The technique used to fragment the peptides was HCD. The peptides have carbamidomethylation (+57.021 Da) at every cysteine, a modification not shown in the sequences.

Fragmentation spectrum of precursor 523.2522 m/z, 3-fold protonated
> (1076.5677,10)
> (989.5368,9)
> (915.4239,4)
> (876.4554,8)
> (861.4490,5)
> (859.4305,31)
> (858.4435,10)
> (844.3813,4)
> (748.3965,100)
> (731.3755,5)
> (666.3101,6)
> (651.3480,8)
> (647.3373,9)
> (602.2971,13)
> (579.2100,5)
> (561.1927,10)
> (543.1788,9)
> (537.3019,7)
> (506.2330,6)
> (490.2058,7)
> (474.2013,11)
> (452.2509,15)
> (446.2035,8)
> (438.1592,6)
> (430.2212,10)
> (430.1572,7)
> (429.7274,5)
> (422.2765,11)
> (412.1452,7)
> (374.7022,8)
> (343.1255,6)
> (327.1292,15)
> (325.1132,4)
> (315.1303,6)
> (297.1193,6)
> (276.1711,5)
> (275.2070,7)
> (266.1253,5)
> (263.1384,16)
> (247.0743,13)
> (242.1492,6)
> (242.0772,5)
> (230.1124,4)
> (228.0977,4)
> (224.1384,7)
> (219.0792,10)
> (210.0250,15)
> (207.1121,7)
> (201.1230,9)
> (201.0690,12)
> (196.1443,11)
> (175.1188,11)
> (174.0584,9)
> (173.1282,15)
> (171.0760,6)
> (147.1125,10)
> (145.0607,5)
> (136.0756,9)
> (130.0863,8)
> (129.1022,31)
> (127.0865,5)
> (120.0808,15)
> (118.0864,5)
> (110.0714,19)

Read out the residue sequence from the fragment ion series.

Precursor at m/z 523.2522 and 3+, hence neutral mass 1566.735 Da.

The y ladder begins at 19.018 (water plus a proton) and is read from the C-terminus:
y1 147.1125: +128.0947 = K
y2 275.2070: +128.0945 = K
y3 422.2765: +147.0695 = F
y4 537.3019: +115.0254 = D
y5 651.3480: +114.0461 = N
y6 748.3965: +97.0485 = P
y7 876.4554: +128.0589 = Q
y8 989.5368: +113.0814 = L/I
y9 1076.5677: +87.0309 = S
Gap between the last y ion and the whole peptide (MH+): 491.17 = a gap, not read here

b series read N-terminus first; origin at a proton (1.007):
b2 247.0743: +246.0670 = a gap that may be D + M (this step gives no order)
b? 579.2100: +332.1357 = a gap, not read here

Given the precursor mass, the b ion at 247.0743 and the y ion at 1076.5677 break bonds that are 245.11 apart: a gap, not read here

That gives <gap 246.0670><gap 245.11>SLQPNDFKK; these steps do not settle the rest. I and L are not distinguished.

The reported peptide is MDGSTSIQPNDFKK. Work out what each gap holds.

246.0670: MD, 246.067 by calculation
245.11: GST, 245.101 by calculation
Whole peptide: calculated 1566.735 Da, measured 1566.735.

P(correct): 0.99
Labelled peaks: imm F (120.0808) | y1-H2O (129.1022) | y1-NH3 (130.0863) | GS internal (145.0607) | y1 (147.1125) | SI-CO internal (173.1282) | SI internal (201.1230) | a2 (219.0792) | IQ internal (242.1492) | b2 (247.0743) | y2 (275.2070) | FK internal (276.1711) | PND internal (327.1292) | y6(2+) (374.7022) | y3 (422.2765) | y7-H2O(2+) (429.7274) | y7-NH3(2+) (430.2212) | y4 (537.3019) | b6-H2O (561.1927) | b6 (579.2100) | y5 (651.3480) | y6-NH3 (731.3755) | y6 (748.3965) | y7-H2O (858.4435) | y7-NH3 (859.4305) | y7 (876.4554) | y8 (989.5368) | y9 (1076.5677)